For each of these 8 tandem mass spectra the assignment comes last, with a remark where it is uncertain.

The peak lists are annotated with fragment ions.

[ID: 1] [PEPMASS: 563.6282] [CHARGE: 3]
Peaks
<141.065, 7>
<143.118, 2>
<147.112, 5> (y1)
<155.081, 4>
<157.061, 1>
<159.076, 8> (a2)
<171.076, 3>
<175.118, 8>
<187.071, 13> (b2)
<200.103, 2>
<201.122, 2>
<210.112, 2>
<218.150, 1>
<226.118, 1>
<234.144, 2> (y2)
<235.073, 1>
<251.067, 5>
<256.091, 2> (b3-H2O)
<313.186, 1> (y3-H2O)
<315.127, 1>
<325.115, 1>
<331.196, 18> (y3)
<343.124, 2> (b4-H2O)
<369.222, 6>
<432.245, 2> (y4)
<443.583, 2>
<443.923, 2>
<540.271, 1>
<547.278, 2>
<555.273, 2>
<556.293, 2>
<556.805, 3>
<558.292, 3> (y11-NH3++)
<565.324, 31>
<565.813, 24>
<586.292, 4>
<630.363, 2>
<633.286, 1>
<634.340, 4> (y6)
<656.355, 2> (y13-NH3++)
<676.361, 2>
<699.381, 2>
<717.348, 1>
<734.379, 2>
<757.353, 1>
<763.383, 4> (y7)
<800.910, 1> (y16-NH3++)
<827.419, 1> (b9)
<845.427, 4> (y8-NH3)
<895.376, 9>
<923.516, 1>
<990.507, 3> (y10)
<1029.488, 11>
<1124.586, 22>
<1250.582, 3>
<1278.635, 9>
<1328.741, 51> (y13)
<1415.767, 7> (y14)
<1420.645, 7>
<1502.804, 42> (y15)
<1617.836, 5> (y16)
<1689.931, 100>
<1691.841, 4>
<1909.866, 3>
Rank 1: ADSSPVK(+14.02)AGVETTTPSK
Confidence in the match: 85%
Not ruled out: something else (confidence 15%)
Molecular formula: C71H121N19O28
Monoisotopic mass: 1687.8628 Da
Bonds covered: 12 of 16
Precursor neutral mass: 1687.863 Da
Residues the ladder does not order: P5-K7, A8-G9

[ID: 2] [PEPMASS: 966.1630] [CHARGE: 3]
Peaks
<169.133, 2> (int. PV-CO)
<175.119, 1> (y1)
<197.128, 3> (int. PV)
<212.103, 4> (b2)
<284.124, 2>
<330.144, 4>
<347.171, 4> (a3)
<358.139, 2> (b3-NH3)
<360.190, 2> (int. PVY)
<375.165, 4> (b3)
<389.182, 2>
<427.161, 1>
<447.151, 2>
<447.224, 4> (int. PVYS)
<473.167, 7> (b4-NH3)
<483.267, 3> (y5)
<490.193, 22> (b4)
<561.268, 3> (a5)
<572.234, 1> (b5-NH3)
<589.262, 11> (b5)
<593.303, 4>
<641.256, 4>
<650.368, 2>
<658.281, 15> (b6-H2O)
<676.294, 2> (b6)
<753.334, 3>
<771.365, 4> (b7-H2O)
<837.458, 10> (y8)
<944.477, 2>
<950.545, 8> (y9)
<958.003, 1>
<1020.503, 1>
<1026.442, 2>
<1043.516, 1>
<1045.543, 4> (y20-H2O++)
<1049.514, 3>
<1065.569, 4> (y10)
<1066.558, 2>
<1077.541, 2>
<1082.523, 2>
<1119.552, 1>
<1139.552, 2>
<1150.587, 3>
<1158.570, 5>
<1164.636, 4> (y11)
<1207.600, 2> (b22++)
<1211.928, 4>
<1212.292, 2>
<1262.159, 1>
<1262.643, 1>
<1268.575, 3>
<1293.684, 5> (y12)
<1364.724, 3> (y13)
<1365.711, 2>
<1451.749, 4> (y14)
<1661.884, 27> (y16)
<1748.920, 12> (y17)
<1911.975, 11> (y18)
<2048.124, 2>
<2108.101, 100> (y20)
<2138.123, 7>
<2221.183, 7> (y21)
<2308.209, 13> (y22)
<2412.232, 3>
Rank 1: (+26.02)-QGYDVSIPVYSPLSAEVDLPEKGPGPR
Confidence in the match: 85%
Not ruled out: something else (confidence 15%)
Monoisotopic mass: 2895.4654 Da
Bonds covered: 18 of 26
Precursor neutral mass: 2895.467 Da
Residues the ladder does not order: Q1-G2, P8-V9, P12-L13, P20-K22, G23-P26

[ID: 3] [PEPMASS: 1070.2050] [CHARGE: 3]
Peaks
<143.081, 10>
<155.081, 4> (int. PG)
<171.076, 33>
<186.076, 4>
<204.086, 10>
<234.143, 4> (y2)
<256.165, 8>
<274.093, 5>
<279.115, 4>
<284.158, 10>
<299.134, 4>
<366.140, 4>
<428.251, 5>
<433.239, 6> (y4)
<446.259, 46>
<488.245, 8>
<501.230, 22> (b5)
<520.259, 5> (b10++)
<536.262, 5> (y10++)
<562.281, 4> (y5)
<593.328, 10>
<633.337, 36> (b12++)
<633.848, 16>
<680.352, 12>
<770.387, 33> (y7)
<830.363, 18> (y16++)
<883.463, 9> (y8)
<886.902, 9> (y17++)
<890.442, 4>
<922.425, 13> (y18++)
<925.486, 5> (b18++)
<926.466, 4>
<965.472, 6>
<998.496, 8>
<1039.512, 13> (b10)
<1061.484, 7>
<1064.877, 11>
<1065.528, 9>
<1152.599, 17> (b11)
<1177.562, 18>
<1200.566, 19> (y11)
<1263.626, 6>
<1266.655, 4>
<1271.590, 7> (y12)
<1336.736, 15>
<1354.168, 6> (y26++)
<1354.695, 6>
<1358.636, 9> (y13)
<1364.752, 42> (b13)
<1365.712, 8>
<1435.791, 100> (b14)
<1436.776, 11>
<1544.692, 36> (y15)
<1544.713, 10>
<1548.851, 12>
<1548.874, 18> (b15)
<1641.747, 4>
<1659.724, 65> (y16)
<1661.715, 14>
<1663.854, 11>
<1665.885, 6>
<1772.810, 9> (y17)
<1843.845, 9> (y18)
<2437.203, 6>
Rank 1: AKDADLRPGDIIVAIN(+0.98)GESAEGMLHAEAQSK isolated at M+1
Confidence in the match: 90%
Molecular formula: C135H223N39O49S
Monoisotopic mass: 3206.5878 Da
Bonds covered: 17 of 30
Precursor neutral mass: 3207.593 Da (M+1 peak)
Residues the ladder does not order: A1-D5, L6-D10, G17-E18, G22-M23, H25-A26, A28-Q29, S30-K31

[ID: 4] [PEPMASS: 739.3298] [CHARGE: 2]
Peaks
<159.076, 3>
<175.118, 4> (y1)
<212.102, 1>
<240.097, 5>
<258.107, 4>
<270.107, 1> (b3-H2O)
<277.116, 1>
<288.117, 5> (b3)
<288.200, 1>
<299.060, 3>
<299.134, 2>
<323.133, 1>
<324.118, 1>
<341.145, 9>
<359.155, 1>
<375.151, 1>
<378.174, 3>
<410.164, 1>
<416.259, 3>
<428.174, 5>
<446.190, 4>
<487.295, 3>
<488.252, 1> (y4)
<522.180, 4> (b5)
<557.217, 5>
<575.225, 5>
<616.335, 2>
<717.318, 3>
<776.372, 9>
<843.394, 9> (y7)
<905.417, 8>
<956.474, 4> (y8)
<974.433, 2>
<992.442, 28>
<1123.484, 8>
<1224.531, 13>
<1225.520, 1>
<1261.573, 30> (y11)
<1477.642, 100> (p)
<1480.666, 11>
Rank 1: TDAPDLPEENQAR plus a sodium ion in place of a proton (+21.982 Da), site not determined
Confidence in the match: 90%
Precursor neutral mass: 1476.645 Da

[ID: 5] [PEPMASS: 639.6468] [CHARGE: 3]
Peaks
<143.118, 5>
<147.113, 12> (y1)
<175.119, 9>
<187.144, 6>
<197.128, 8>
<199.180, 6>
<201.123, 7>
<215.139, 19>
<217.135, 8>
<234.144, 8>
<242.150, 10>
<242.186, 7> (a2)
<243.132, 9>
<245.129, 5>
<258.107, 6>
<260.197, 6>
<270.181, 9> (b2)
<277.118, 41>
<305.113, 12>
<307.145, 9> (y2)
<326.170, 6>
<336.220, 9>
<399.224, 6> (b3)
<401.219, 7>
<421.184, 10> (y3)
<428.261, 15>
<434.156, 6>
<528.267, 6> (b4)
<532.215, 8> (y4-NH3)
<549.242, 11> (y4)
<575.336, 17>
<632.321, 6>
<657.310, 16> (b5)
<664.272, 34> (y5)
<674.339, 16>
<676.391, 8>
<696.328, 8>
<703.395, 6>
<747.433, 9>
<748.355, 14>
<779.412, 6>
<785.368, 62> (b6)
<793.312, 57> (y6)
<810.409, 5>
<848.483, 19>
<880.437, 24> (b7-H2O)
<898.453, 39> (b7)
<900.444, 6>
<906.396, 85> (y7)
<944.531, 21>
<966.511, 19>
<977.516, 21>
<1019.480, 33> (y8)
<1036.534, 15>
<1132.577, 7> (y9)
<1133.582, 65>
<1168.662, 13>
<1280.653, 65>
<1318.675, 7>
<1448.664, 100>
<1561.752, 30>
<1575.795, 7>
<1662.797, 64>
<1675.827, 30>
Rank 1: K(+27.99)LEEEQIILEDQNC(+57.02)K
Confidence in the match: 70%
Not ruled out: (+27.99)-KLEEEQIILEDQNC(+57.02)K (confidence 20%)
Positional isomers that this scan does not fully resolve.
Precursor neutral mass: 1915.919 Da

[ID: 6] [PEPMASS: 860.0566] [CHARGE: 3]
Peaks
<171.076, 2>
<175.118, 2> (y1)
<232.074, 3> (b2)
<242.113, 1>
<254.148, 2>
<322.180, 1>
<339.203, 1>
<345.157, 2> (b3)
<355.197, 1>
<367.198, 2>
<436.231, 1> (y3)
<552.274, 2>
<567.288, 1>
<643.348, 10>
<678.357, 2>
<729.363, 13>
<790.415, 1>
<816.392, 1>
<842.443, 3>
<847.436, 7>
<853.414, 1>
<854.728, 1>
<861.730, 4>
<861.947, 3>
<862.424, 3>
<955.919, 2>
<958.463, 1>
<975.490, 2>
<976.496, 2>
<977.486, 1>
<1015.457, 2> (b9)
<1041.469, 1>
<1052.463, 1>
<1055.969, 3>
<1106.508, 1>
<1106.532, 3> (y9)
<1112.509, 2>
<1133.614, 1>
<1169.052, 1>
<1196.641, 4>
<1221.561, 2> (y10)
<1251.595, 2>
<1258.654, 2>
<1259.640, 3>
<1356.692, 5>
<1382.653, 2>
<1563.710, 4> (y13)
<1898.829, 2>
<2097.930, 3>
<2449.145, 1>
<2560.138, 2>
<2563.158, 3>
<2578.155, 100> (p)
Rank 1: AC(+57.02)LISLGYDVENDRQGEAEFNR with a sodium ion in place of a proton (+21.982 Da) (unlocalised)
Confidence in the match: 40%
Not ruled out: something else (confidence 60%)
Precursor neutral mass: 2577.148 Da

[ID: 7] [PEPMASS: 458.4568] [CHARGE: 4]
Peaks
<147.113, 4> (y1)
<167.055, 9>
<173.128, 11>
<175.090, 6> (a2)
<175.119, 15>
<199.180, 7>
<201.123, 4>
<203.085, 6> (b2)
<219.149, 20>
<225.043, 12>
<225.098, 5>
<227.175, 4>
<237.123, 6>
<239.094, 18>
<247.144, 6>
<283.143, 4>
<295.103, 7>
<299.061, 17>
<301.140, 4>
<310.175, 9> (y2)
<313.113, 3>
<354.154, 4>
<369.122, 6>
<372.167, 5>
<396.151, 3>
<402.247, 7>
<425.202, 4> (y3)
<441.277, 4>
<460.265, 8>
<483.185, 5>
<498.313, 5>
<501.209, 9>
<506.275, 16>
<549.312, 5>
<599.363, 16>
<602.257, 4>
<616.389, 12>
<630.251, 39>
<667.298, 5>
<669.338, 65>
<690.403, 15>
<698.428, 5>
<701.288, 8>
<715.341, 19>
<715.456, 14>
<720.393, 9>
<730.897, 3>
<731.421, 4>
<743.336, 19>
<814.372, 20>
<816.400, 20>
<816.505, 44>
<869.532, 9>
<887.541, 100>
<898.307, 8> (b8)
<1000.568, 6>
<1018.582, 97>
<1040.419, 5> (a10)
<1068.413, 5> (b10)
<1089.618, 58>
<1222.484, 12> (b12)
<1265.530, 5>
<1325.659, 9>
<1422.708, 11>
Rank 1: MAPYQGPDAVPGALDYK, carrying a calcium ion in place of two protons (+37.947 Da) at an undetermined site
Confidence in the match: 40%
Not ruled out: something else (confidence 60%)
Precursor neutral mass: 1829.798 Da

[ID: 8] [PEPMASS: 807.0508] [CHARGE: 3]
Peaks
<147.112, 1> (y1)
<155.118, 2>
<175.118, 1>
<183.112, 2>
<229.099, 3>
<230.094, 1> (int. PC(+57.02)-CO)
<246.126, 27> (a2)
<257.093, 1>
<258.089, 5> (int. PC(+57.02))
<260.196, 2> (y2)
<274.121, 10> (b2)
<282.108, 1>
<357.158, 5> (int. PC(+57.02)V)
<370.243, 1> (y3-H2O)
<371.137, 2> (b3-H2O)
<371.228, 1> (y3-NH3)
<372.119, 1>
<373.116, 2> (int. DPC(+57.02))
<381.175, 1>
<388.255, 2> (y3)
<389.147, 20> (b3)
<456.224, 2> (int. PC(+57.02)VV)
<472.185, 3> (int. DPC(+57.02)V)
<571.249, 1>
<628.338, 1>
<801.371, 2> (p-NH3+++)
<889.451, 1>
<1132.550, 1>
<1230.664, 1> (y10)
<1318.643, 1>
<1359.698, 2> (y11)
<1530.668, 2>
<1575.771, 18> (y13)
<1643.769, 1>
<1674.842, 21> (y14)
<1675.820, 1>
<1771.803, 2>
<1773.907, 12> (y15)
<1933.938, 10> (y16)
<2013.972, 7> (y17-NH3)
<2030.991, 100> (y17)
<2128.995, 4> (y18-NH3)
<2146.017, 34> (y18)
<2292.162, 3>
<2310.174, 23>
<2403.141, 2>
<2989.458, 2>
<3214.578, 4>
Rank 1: C(+57.02)LDPC(+57.02)VVSEENMNK(+14.02)NNIQLK
Confidence in the match: 80%
Not ruled out: something else (confidence 20%)
Precursor neutral mass: 2418.131 Da

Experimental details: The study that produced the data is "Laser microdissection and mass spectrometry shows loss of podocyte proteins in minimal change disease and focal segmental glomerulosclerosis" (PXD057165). Material from Homo sapiens was analysed. The protease used was trypsin. The data come from Q Exactive.